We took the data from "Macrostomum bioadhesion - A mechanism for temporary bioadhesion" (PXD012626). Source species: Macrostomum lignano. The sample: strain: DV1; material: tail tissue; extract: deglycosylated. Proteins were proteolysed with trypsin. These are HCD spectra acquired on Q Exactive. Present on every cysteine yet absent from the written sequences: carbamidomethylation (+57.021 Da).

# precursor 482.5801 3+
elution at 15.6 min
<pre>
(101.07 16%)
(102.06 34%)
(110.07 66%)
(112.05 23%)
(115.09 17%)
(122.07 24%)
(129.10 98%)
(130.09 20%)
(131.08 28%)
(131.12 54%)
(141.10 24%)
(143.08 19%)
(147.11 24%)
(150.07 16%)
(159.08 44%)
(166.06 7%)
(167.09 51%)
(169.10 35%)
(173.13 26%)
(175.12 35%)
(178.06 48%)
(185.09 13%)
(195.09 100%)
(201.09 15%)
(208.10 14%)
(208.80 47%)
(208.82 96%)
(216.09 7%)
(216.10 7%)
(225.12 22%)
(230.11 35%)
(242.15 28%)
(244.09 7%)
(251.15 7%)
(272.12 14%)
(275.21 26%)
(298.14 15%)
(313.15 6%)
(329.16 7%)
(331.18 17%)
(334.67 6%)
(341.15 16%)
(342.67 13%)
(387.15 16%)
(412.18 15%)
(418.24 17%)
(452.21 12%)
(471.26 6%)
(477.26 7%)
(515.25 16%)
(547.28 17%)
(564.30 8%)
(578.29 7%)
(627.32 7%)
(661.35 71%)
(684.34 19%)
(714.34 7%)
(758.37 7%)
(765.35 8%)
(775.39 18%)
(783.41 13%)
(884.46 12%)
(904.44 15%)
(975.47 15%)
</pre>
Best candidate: LQSAAAENPSSDKK [99%]
Monoisotopic mass: 1444.7158 Da | Error: +1.9 ppm | Cleavages seen: 9 of 13 | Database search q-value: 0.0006 | Measured neutral mass: 1444.718 Da | Order not fixed by the main ion series: L1-Q2, S3-A5, S11-D12
Explained peaks: 101.07 (Q immonium); 102.06 (E immonium); 129.10 (y1-H2O); 130.09 (y1-NH3); 147.11 (y1); 225.12 (b2-NH3); 242.15 (b2); 275.21 (y2); 331.18 (y6++); 471.26 (b5); 477.26 (y4); 515.25 (y10-NH3++); 564.30 (y5); 661.35 (y6); 758.37 (y7-NH3); 775.39 (y7); 904.44 (y8); 975.47 (y9)